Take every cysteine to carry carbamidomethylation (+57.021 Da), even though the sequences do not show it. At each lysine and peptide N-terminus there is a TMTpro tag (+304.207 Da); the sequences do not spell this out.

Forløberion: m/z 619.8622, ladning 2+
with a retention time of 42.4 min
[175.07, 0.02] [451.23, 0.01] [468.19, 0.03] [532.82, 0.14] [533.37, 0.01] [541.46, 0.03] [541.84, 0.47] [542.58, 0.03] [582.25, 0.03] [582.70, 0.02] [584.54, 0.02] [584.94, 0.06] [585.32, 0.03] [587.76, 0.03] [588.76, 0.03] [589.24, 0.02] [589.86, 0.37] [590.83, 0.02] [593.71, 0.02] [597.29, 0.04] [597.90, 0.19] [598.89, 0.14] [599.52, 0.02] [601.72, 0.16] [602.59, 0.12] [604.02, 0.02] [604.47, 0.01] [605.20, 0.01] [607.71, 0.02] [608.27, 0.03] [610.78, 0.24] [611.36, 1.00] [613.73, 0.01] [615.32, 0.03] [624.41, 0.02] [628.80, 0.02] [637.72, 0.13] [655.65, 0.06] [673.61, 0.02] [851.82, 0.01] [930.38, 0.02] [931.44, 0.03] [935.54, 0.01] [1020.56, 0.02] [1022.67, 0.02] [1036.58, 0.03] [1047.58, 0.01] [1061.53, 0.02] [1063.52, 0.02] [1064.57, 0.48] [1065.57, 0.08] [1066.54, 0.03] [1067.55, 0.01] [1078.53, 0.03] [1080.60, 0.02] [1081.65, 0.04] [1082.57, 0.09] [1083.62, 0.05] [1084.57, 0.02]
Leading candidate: YRPTIER
Confidence: fairly confident
PTMs: only the fixed ones | Elemental formula: C49[13C]7H92N14[15N]2O15 | Precursor mass error: -0.4 ppm | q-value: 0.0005 | Precursor neutral mass: 1237.710 Da | Stretches of unproven order: P3-E6
Peak identities: [(1064.57, "b6"), (610.78, "p-H2O(2+)"), (532.82, "b6(2+)"), (1065.57, "b6 isotope"), (597.29, "y5-H2O"), (1036.58, "a6"), (468.19, "b1"), (615.32, "y5"), (175.07, "y1")]

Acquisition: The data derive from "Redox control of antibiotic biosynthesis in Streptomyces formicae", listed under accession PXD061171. The sample comes from Streptomyces formicae. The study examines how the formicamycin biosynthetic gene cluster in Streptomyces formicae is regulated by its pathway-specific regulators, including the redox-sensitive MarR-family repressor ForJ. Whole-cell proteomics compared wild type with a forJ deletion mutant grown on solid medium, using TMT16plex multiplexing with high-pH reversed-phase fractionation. Conditions of this sample: material: whole-cell biomass; medium: SFM agar; time: 5 days growth. Digest: trypsin. Note that the data were acquired on Orbitrap Eclipse with CID fragmentation. Fragment m/z values are accurate only to about 0.5.